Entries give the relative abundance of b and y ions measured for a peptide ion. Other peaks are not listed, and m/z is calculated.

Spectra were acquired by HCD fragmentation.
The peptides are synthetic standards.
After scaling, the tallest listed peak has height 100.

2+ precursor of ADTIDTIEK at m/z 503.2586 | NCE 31
147.113/21(y1) 187.071/31(b2) 276.155/37(y2) 288.119/14(b3) 359.703/3(y6^2+)
389.239/20(y3) 490.287/21(y4) 605.314/100(y5) 718.398/38(y6) 819.446/49(y7)
934.473/15(y8)

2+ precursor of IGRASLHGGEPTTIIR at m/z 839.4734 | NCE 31
175.119/100(y1) 700.435/67(y6) 943.521/33(y9) 978.512/67(b10)

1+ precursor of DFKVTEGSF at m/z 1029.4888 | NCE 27
166.086/3(y1) 263.103/3(b2) 310.140/2(y3) 391.198/28(b3) 439.182/3(y4)
490.266/100(b4) 540.230/8(y5) 591.314/35(b5) 639.298/11(y6) 720.356/37(b6)
767.393/20(y7) 777.378/15(b7) 864.410/20(b8) 914.462/15(y8)

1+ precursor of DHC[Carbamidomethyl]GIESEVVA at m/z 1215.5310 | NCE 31
253.093/53(b2) 413.124/60(b3) 470.145/60(b4) 583.229/78(b5) 712.272/77(b6)
799.304/25(b7) 928.346/92(b8) 1027.415/100(b9) 1126.483/47(b10)

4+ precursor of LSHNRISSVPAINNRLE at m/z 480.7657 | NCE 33
148.060/19(y1) 201.123/17(b2) 304.667/1(b5^2+) 338.182/2(b3) 404.725/5(b7^2+)
417.246/6(y3) 448.241/40(b8^2+) 463.756/4(y8^2+) 490.279/1(y13^3+) 497.775/59(b9^2+)
528.294/2(y14^3+) 531.289/30(y4) 546.301/27(b10^2+) 581.820/30(b11^2+) 600.323/2(y11^2+)
608.326/3(b5) 645.331/100(y5) 758.416/10(y6) 829.453/4(y7) 830.456/1(b15^2+)
860.466/1(y15^2+) 895.474/8(b8) 994.543/29(b9) 1162.633/2(b11)

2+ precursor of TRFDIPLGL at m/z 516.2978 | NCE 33
132.102/25(y1) 189.123/42(y2) 258.156/2(b2) 302.207/3(y3) 317.171/1(b5^2+)
365.698/15(b6^2+) 399.260/17(y4) 520.251/69(b4) 633.336/100(b5) 730.388/5(b6)
843.472/44(b7) 900.494/25(b8)

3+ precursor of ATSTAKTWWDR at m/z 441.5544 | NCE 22
173.092/14(b2) 175.119/2(y1) 446.227/2(y6^2+) 476.225/3(y3) 481.746/7(y7^2+)
532.270/13(y8^2+) 575.786/100(y9^2+) 626.309/13(y10^2+) 662.305/2(y4) 763.352/5(y5)

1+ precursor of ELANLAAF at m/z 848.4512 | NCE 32
166.086/12(y1) 237.123/22(y2) 243.134/54(b2) 308.160/7(y3) 314.171/67(b3)
421.245/7(y4) 428.214/100(b4) 541.298/65(b5) 612.335/37(b6) 683.372/12(b7)